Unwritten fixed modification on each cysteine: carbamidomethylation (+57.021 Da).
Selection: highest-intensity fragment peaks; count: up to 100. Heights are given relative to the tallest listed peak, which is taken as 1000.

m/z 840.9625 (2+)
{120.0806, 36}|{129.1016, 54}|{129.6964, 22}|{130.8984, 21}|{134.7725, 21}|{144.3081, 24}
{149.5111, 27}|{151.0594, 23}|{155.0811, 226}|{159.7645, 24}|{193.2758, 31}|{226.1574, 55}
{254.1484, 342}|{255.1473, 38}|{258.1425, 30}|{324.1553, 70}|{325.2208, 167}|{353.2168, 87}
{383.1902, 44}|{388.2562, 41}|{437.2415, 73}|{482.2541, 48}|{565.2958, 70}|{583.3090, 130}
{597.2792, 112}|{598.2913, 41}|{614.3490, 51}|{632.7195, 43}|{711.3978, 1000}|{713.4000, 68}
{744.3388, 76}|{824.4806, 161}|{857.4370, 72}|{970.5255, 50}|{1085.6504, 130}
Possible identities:
1) PGVVEDFILPPEIQK	99%
Mods: none
Calculated monoisotopic mass: 1679.9134 Da
Matched intensity: 76%
Backbone bonds with an ion: 9 of 14
Source protein: Glutamine-dependent NAD(+) synthetase (QNS1, P38795)
Precursor neutral mass: 1679.910 Da
Order taken from the database: P1-G2, F7-I8, P11-E12, I13-K15
Ions assigned: immonium F 120.0806; y1-18 129.1016; b2 155.0811; a3 226.1574; b3 254.1484; y2-17 258.1425; internal PPE 324.1553; a4 325.2208; b4 353.2168; y3 388.2562; b5 482.2541; internal PPEIQ 565.2958; b6 597.2792; y5 614.3490; y6 711.3978; y7 824.4806; b8 857.4370; b9 970.5255

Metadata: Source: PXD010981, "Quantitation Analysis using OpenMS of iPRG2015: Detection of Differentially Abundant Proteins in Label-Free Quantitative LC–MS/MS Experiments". Derived from Saccharomyces cerevisiae. The sample: strain: S288c (ATCC 204508); material: tryptic digest of whole cells with spiked-in protein digests; spike-in mixture: sample 1. The proteins underwent trypsin digestion. Fragmentation: HCD; instrument: Q Exactive.